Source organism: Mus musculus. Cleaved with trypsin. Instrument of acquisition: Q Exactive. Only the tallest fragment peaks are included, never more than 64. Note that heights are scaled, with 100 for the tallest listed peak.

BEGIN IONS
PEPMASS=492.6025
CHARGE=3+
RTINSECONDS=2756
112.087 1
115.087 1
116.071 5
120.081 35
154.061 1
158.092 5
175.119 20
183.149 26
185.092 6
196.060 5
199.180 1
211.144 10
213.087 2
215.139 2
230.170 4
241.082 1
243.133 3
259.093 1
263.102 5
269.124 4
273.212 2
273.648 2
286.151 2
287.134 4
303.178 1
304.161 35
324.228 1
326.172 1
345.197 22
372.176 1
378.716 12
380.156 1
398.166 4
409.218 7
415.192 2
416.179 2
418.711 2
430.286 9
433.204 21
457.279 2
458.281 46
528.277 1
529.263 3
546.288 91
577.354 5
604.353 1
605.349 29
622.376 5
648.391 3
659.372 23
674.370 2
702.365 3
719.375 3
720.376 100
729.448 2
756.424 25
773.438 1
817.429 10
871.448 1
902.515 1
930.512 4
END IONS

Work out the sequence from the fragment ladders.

For the precursor at m/z 492.6025 in charge state 3+, the neutral mass is 1474.786 Da.

From the C-terminus, the y series, with water plus one proton (19.018) as its origin:
y1 175.119: +156.101 = R
y2 304.161: +129.042 = E
y3 433.204: +129.043 = E
y4 546.288: +113.084 = L/I
y5 659.372: +113.084 = L/I
y6 756.424: +97.052 = P
y7 871.448: +115.024 = D
Step from the final y ion to the whole peptide (MH+): 604.34 = an unresolved gap

From the N-terminus, the b series, with one proton (1.007) as its origin:
b1 345.197: +344.190 = D with the terminal +229.16
b2 458.281: +113.084 = L/I
b3 605.349: +147.068 = F
b4 720.376: +115.027 = D
b5 817.429: +97.053 = P
b6 930.512: +113.083 = L/I

The match is [TMT6plex]-DLFDPIIEER (calculated mass 1474.787 Da). Caveat: nothing in these steps tells L from I.

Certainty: 99%
Explained peaks: 112.087: imm R-NH3, 120.081: imm F, 158.092: y1-NH3, 175.119: y1, 183.149: int PI-CO, 185.092: int DP-CO, 211.144: int PI, 213.087: int DP, 215.139: int IE-CO, 230.170: intact tag, 241.082: int EE-H2O, 243.133: int IE, 259.093: int EE, 263.102: int FD, 273.648: y4++, 286.151: y2-H2O, 287.134: y2-NH3, 304.161: y2, 324.228: int PII, 326.172: int DPI, 345.197: b1, 372.176: int IEE, 378.716: y6++, 415.192: y3-H2O, 416.179: y3-NH3, 430.286: a2, 433.204: y3, 458.281: b2, 528.277: y4-H2O, 529.263: y4-NH3, 546.288: y4, 577.354: a3, 605.349: b3, 659.372: y5, 702.365: b4-H2O, 720.376: b4, 756.424: y6, 817.429: b5, 871.448: y7, 902.515: a6, 930.512: b6